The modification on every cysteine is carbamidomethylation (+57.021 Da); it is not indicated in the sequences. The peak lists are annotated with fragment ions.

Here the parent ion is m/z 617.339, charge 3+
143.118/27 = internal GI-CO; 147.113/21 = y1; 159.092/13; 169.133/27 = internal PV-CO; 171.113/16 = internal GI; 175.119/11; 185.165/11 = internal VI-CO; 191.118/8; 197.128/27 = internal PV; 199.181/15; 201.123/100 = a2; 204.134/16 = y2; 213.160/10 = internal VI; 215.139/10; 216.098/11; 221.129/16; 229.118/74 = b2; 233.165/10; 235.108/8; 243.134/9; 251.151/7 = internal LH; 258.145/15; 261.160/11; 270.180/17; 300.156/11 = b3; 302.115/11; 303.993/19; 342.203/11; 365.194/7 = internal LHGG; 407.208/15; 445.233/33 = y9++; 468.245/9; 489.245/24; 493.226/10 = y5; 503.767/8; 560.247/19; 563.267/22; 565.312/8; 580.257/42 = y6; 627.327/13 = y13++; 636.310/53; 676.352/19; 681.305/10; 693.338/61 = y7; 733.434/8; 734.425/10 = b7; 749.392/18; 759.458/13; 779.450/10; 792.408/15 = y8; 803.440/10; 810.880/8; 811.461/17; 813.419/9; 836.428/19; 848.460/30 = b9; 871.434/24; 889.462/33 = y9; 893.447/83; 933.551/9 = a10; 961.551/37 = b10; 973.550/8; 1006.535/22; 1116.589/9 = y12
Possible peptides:
* DLAALLHGGIPVISSSDGK (almost certain, 99%)
Modifications: none
Molecular formula: C81H136N22O27
Theoretical neutral mass: 1848.9945 Da
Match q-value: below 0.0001
Protein match: Apoptotic protease-activating factor 1 (APAF1, A0A3Q1LZZ2)
Residues: 82-100
Protein's organism: Bos taurus
Precursor neutral mass: 1848.995 Da

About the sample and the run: Organism of origin: Bos taurus. The sample: material: testes parenchyma. The proteins underwent trypsin digestion. Measured on Q Exactive (HCD).